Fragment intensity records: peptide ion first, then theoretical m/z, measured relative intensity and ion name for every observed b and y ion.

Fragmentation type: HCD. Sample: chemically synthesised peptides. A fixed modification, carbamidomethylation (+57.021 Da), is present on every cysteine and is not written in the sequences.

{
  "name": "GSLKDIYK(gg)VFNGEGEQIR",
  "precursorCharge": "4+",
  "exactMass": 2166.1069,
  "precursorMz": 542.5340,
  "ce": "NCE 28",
  "mz": [145.061,175.119,258.145,288.203,301.666,386.240,416.262,451.720,479.589,501.267,510.280,525.254,545.304,556.290,559.814,574.788,602.326,614.351,633.348,690.370,695.857,718.880,731.368,777.414,783.402,788.390,811.912,876.434,902.433,1019.552,1049.501,1118.620],
  "RelativeIntensity": [4,16,1,27,4,2,43,1,2,12,10,3,15,2,5,3,100,48,7,6,20,9,9,25,3,13,3,4,8,4,6,3],
  "annotation": ["b2","y1","b3","y2","y5^2","b4","y3","y8^2","b12^3","b5","b8^2","y9^2","y4","y13^3","b9^2","y10^2","y5","b6","b10^2","b11^2","y11^2","b12^2","y6","b7","b13^2","y7","b14^2","b15^2","y8","b8","y9","b9"]
}

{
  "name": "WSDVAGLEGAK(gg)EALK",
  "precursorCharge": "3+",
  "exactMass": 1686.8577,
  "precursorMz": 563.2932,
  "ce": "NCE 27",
  "mz": [147.113,260.197,274.119,331.234,387.229,415.740,460.277,480.261,536.803,565.314,600.833,616.273,650.367,702.414,707.880,729.357,751.396,773.452,830.473,959.516,1129.621,1200.658],
  "RelativeIntensity": [35,15,13,8,16,26,19,21,13,23,37,15,18,36,21,15,57,25,100,61,23,14],
  "annotation": ["y1","y2","b2","y3","y6^2","y7^2","y4","y8^2","y9^2","y10^2","y11^2","b6","y12^2","y5","y13^2","b7","y14^2","y6","y7","y8","y10","y11"]
}

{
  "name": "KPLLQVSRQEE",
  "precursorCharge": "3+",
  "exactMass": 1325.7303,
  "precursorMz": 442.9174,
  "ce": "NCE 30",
  "mz": [148.060,226.155,226.665,290.694,339.239,452.323,461.795,525.825,561.263,580.382,590.346,648.295,679.450,747.363,875.422],
  "RelativeIntensity": [45,14,1,10,45,63,7,10,17,58,20,100,4,49,2],
  "annotation": ["y1","b2","b4^2","b5^2","b3","b4","b8^2","b9^2","y4","b5","b10^2","y5","b6","y6","y7"]
}

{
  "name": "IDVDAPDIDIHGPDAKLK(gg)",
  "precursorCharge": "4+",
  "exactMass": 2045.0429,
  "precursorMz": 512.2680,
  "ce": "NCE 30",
  "mz": [229.118,261.156,328.187,374.240,393.229,443.214,490.270,502.335,511.607,514.251,535.286,546.812,573.372,604.325,660.867,718.381,766.907,785.452,802.426,842.473,859.939,979.532,1207.643],
  "RelativeIntensity": [58,31,5,13,6,14,19,9,100,20,7,18,11,32,49,49,89,26,16,38,32,11,5],
  "annotation": ["b2","y1","b3","y2","y6^2","b4","y8^2","y3","y13^3","b5","y14^3","y9^2","y4","y10^2","y11^2","y12^2","y13^2","y6","y14^2","y7","y15^2","y8","y10"]
}

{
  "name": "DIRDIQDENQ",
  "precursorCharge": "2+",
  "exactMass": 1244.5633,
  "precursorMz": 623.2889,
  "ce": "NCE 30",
  "mz": [147.076,229.118,261.119,371.198,385.219,390.162,428.712,493.233,500.246,505.189,550.254,613.330,633.247,741.389,856.416,985.458,1017.460,1099.501],
  "RelativeIntensity": [78,10,54,7,20,3,15,7,22,7,4,50,3,100,67,71,4,47],
  "annotation": ["y1","b2","y2","b6^2","b3","y3","b7^2","b8^2","b4","y4","b9^2","b5","y5","b6","b7","b8","y8","b9"]
}

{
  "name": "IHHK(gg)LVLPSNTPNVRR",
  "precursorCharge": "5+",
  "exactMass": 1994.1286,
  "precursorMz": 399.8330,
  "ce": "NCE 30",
  "mz": [166.114,175.119,214.466,251.150,272.669,315.677,321.196,347.525,371.720,372.219,388.209,418.242,421.753,428.741,472.257,478.295,520.783,544.331,570.338,630.347,641.384,743.431,842.500,955.584],
  "RelativeIntensity": [4,40,4,25,8,12,100,6,45,43,14,4,40,64,39,54,24,7,4,11,12,15,19,10],
  "annotation": ["y2^2","y1","y5^3","b2","y4^2","b4^2","y5^2","y9^3","y6^2","b5^2","b3","y11^3","b6^2","y7^2","y8^2","b7^2","y9^2","y4","b9^2","b4","y5","b5","b6","b7"]
}